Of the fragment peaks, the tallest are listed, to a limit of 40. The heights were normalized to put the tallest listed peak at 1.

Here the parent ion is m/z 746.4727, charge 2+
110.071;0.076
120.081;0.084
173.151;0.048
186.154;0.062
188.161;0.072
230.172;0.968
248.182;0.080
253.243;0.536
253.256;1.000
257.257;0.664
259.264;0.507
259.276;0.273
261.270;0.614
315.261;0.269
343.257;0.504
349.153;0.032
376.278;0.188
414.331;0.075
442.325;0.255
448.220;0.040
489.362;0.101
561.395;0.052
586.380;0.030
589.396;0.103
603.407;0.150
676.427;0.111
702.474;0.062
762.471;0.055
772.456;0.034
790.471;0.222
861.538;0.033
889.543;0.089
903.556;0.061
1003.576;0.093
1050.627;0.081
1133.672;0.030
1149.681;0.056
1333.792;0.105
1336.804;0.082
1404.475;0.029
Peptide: [TMT6plex]-LVFSNVNLK[TMT6plex], 99%
Theoretical neutral mass: 1490.9226 Da
Backbone bonds with an ion: 8 of 8
Residues the ladder does not order: none
Peak identities: imm. F at 120.081, whole tag at 230.172, a1 at 315.261, b1 at 343.257, internal FSN at 349.153, y1 at 376.278, a2 at 414.331, b2 at 442.325, internal VFSN at 448.220, y2 at 489.362, a3 at 561.395, y3-NH3 at 586.380, b3 at 589.396, y3 at 603.407, b4 at 676.427, y4 at 702.474, a5 at 762.471, b5-H2O at 772.456, b5 at 790.471, b6 at 889.543, y6 at 903.556, b7 at 1003.576, y7 at 1050.627, y8 at 1149.681

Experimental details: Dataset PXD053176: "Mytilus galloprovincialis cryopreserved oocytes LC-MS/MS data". This one is from Mytilus galloprovincialis. Conditions of this sample: material: oocytes; multiplexed conditions: seawater control, DMSO 1.5 M, ethylene glycol 1.5 M, each cryoprotectant with flash freezing or monitored slow freezing; fraction: 8. Peptides were generated by digestion with trypsin. These spectra were measured on LTQ Orbitrap Elite.